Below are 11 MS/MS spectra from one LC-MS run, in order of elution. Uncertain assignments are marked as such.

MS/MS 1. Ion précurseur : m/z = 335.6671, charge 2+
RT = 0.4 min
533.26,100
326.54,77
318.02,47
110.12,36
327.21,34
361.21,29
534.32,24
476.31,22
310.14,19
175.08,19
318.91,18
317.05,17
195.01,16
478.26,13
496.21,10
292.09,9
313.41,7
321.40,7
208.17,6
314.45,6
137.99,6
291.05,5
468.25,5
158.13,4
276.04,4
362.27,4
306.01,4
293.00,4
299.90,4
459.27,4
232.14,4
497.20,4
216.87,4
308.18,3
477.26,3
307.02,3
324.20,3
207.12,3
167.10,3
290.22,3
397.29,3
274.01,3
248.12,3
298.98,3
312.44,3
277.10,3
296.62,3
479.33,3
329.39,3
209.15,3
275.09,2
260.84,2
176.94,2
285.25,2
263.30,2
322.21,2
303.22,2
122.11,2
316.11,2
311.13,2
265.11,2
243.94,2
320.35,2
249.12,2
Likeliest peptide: no peptide assigned

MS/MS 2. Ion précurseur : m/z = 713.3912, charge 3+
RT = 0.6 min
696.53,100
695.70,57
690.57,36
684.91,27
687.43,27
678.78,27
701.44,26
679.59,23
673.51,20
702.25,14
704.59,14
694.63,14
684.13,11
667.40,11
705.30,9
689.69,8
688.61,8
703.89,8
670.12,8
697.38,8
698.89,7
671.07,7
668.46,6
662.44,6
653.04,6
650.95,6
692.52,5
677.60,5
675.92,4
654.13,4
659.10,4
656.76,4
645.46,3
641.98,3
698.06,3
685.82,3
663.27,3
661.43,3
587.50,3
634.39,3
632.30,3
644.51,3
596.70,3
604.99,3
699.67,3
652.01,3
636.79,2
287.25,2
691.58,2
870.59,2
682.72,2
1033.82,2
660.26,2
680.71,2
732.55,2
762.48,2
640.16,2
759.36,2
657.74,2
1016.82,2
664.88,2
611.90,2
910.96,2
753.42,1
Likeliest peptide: unassigned

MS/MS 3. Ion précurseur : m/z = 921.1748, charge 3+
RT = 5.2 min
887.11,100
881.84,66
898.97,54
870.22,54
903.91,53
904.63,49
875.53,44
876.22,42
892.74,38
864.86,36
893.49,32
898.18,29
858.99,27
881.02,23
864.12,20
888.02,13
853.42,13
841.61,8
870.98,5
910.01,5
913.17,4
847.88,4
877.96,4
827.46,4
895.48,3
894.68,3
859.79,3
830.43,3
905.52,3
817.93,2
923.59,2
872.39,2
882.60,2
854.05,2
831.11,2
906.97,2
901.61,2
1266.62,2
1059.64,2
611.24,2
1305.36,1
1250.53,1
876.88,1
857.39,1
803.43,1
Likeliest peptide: unknown

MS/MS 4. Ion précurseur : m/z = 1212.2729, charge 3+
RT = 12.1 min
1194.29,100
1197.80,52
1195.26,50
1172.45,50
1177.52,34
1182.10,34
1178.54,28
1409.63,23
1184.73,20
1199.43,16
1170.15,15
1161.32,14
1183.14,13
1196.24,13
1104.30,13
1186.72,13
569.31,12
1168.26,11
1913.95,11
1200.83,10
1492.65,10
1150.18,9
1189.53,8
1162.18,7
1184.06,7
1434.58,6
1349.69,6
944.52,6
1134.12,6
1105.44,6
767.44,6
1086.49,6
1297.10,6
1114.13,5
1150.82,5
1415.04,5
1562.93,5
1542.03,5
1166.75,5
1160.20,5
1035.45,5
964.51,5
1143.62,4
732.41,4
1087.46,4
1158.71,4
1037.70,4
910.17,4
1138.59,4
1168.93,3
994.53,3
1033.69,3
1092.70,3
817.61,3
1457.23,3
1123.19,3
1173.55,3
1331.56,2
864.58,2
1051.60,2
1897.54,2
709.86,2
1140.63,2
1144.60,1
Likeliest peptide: unknown

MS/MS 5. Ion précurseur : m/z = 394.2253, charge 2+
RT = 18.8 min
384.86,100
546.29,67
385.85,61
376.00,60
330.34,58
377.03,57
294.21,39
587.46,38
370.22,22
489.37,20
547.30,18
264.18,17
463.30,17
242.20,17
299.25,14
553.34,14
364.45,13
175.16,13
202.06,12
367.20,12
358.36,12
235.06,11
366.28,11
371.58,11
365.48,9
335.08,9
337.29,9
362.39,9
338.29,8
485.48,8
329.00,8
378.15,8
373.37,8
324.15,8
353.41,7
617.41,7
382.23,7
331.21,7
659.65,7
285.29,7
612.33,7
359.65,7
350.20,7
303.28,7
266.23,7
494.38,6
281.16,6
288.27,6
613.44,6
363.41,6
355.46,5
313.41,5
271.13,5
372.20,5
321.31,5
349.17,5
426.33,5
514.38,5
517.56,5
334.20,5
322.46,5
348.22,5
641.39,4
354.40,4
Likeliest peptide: GAIGVSQR
Assignment confidence: likely
Ions assigned: [(384.86, "parent-H2O(2+)"), (546.29, "y5"), (330.34, "y6(2+)"), (489.37, "y4"), (547.30, "y5 isotope"), (242.20, "b3"), (299.25, "b4"), (175.16, "y1"), (285.29, "y2-H2O"), (303.28, "y2"), (281.16, "b4-H2O"), (372.20, "y3-H2O"), (641.39, "y6-H2O")]

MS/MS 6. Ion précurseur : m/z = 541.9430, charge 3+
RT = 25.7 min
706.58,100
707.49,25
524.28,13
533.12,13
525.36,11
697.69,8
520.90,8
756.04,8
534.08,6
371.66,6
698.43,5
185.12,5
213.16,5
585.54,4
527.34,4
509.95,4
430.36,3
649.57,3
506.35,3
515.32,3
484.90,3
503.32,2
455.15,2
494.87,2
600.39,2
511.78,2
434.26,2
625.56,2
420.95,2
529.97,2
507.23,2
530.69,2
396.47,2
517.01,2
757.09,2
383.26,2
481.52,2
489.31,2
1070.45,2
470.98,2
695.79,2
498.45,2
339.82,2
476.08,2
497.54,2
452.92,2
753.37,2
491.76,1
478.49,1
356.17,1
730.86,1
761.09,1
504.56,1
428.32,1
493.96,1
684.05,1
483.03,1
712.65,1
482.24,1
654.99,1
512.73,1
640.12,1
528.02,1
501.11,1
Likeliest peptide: LVNKVPNSM[+15.9949]YNNSK
Assignment confidence: very likely
Ions assigned: [(706.58, "y12(2+)"), (697.69, "y12-H2O(2+) or y12-NH3(2+)"), (756.04, "y13(2+)"), (185.12, "a2"), (213.16, "b2"), (585.54, "y10(2+)"), (430.36, "y7(2+)"), (649.57, "y11(2+)"), (455.15, "b4")]

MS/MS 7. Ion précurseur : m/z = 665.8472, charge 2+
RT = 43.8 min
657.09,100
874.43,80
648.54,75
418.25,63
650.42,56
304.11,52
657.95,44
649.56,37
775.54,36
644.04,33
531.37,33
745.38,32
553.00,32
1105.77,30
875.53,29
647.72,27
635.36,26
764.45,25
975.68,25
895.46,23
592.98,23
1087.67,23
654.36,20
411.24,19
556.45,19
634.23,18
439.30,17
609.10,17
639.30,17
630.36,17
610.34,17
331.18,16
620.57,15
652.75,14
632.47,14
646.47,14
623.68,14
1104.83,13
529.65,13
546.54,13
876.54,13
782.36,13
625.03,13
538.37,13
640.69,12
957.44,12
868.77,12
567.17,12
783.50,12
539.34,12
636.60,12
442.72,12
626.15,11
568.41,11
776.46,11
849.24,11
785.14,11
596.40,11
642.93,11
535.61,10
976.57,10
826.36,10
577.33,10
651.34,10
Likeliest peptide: ENNVETIISPSK
Assignment confidence: very likely
Ions assigned: [(657.09, "parent-H2O(2+)"), (874.43, "y8"), (418.25, "y4"), (644.04, "y6"), (531.37, "y5"), (745.38, "y7"), (875.53, "y8 isotope"), (895.46, "b8-H2O"), (1087.67, "y10"), (439.30, "b4-H2O"), (331.18, "y3"), (782.36, "b7-H2O")]

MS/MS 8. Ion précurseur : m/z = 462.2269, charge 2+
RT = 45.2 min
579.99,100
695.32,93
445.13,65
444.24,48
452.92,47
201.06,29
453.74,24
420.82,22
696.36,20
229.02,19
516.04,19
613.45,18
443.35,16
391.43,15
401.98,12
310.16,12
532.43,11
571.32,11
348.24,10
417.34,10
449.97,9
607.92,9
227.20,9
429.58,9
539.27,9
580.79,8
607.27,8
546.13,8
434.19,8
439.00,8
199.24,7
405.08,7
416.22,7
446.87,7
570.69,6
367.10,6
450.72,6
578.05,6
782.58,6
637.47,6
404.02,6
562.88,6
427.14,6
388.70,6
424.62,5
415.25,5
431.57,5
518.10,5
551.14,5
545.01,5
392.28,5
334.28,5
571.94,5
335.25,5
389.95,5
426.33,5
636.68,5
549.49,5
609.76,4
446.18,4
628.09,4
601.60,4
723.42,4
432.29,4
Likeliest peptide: DIYDIER
Assignment confidence: long shot
Ions assigned: [(695.32, "y5"), (452.92, "parent-H2O(2+)"), (201.06, "a2"), (696.36, "y5 isotope"), (229.02, "b2"), (532.43, "y4"), (348.24, "y5(2+)"), (417.34, "y3")]

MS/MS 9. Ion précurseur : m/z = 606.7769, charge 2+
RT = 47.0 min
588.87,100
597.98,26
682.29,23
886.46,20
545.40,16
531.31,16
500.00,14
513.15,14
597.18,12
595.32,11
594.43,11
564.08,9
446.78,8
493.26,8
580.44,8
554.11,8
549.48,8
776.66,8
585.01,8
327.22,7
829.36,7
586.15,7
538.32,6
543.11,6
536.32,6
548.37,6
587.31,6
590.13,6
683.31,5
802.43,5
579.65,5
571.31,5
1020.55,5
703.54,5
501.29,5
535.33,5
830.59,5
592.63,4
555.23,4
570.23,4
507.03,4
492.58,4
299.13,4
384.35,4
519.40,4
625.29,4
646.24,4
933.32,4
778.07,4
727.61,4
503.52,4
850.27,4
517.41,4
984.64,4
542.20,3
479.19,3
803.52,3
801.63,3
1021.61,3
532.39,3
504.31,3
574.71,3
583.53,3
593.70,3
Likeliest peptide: unassigned

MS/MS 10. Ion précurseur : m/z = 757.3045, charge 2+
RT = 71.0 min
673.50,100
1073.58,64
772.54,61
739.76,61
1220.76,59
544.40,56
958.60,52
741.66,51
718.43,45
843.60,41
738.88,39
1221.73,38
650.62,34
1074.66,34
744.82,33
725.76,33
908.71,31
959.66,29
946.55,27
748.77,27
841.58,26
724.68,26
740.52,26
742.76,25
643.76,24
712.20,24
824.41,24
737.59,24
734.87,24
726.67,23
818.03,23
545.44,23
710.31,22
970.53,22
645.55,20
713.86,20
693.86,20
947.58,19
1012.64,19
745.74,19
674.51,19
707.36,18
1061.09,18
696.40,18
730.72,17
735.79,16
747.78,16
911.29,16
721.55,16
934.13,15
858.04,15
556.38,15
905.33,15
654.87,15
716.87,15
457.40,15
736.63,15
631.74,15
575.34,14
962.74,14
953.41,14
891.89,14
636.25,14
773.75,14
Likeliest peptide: not identified

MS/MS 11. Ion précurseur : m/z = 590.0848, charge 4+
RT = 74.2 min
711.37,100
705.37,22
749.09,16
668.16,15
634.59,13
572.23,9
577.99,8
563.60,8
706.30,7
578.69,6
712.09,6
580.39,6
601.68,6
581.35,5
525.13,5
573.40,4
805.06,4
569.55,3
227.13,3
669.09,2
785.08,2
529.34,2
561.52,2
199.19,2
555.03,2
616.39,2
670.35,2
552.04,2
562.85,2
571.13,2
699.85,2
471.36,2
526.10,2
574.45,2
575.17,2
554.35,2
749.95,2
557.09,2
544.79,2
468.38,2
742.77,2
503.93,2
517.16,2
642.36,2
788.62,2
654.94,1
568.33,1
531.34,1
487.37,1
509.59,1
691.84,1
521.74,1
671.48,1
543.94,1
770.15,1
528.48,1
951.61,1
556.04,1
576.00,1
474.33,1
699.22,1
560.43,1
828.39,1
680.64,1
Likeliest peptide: no peptide assigned

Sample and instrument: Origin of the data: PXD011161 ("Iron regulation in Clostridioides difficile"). Organism: Clostridioides difficile 050-P50-2011. Digestion protease: trypsin. Spectra from LTQ Orbitrap Elite, fragmentation method CID. Fragment m/z values are accurate only to about 0.5.